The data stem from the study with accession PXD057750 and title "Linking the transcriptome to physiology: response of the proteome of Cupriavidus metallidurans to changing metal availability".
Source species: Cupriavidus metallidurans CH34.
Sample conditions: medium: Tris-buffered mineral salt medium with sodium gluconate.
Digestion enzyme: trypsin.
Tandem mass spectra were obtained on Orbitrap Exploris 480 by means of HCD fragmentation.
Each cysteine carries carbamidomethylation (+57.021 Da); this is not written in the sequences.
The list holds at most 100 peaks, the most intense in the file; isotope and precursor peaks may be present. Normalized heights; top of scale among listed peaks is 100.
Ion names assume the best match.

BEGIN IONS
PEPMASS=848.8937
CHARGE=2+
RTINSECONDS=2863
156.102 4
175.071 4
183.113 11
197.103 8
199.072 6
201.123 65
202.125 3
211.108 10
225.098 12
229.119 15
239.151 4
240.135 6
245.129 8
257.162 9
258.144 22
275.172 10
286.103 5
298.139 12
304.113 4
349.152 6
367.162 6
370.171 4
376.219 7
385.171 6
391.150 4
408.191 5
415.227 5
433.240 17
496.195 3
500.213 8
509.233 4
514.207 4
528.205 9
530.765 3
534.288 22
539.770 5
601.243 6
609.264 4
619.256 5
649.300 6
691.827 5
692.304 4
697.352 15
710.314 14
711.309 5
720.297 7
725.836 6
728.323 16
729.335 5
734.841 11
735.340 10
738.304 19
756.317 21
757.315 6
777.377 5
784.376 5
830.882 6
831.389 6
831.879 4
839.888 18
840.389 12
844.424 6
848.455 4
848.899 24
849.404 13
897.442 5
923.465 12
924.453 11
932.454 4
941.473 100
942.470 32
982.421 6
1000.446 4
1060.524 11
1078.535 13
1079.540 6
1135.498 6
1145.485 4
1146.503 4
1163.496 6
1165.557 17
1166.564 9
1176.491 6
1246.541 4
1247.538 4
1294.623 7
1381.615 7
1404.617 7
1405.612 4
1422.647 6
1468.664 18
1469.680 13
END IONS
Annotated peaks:
175.071  SS internal
197.103  SH-CO internal
201.123  a2
202.125  a2 13C
211.108  b2-H2O
225.098  SH internal
229.119  b2
245.129  PF internal
257.162  y2-H2O
258.144  y2-NH3
275.172  y2
286.103  SSE-H2O internal
298.139  b3-H2O
304.113  SSE internal
376.219  y3
385.171  b4-H2O
408.191  PFY internal
415.227  y4-H2O
433.240  y4
514.207  b5-H2O
530.765  y9-H2O 2+
534.288  y5
539.770  y9 2+
601.243  b6-H2O
619.256  b6
697.352  y6
725.836  y13-H2O 2+
728.323  a7
734.841  y13 2+
735.340  y13 2+ 13C
738.304  b7-H2O
756.317  b7
757.315  b7 13C
784.376  y14 2+
839.888  prec-H2O 2+
840.389  prec-H2O 2+ 13C
844.424  y7
848.899  prec 2+
849.404  prec 2+ 13C
923.465  y8-H2O
924.453  y8-NH3
941.473  y8
942.470  y8 13C
982.421  b9-H2O
1000.446  b9
1060.524  y9-H2O
1078.535  y9
1079.540  y9 13C
1145.485  b10-H2O
1163.496  b10
1165.557  y10
1166.564  y10 13C
1246.541  b11-H2O
1247.538  b11-H2O 13C
1294.623  y11
1404.617  b13-H2O
1405.612  b13-H2O 13C
1468.664  y13
Call: EVSSESHPFYTGTQK
Probability correct: 0.99
Next best: none
Chemical formula: C74H109N19O27
Calculated mass: 1695.7740 Da
Mass error: -0.7 ppm
Intensity explained: 79%
Bonds covered: 12 of 14
Termini: one end was not made by the enzyme
Order taken from the database: Q14-K15